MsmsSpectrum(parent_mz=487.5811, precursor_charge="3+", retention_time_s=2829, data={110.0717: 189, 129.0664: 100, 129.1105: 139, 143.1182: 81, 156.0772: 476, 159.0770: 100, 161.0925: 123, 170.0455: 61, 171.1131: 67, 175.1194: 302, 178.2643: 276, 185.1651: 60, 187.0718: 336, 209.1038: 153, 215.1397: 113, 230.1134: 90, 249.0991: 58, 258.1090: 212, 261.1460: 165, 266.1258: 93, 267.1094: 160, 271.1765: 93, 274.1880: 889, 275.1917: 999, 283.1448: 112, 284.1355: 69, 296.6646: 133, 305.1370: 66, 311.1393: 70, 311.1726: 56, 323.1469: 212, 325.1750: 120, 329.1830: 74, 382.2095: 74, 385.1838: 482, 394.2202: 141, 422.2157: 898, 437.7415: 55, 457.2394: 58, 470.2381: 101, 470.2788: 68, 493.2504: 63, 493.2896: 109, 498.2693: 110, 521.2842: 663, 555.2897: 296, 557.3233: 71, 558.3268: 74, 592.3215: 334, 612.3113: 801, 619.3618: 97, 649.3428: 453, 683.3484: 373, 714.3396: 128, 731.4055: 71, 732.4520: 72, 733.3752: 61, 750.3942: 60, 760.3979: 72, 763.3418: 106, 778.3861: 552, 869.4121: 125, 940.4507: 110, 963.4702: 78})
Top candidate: HANVVAGEAGGITQH
Confidence: 0.99
Cleavages seen: 13 of 14 | Protein: Translation initiation factor IF-2 (infB, Q2KDZ5) | Protein positions: 438-452 | Residues whose order the peaks leave open: H1-A2
Labelled peaks:
m/z 110.0717: H immonium
m/z 129.0664: internal AG
m/z 143.1182: internal VA-CO
m/z 156.0772: y1
m/z 159.0770: internal GE-CO
m/z 171.1131: internal VA
m/z 187.0718: internal GE
m/z 209.1038: b2
m/z 215.1397: internal IT
m/z 230.1134: internal TQ
m/z 258.1090: internal AGE
m/z 261.1460: b5++
m/z 266.1258: y2-H2O
m/z 267.1094: y2-NH3
m/z 284.1355: y2
m/z 296.6646: b6++
m/z 305.1370: b3-H2O
m/z 323.1469: b3
m/z 325.1750: b7++
m/z 329.1830: internal GGIT
m/z 385.1838: y3
m/z 394.2202: a4
m/z 422.2157: b4
m/z 493.2896: a5
m/z 498.2693: y4
m/z 521.2842: b5
m/z 555.2897: y5
m/z 592.3215: b6
m/z 612.3113: y6
m/z 649.3428: b7
m/z 683.3484: y7
m/z 750.3942: a8
m/z 778.3861: b8
m/z 869.4121: y9
m/z 940.4507: y10
m/z 963.4702: b11

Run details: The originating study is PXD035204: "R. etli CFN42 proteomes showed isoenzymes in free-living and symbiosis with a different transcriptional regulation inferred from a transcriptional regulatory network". The sample comes from Rhizobium etli CFN 42. Experimental condition: strain: CFN42; material: free-living cells; setting: free-living culture; time: 6 h growth; medium: minimal medium with ammonium chloride and succinate. The peptides come from proteins digested with trypsin. MS instrument: LTQ | fragmentation: HCD.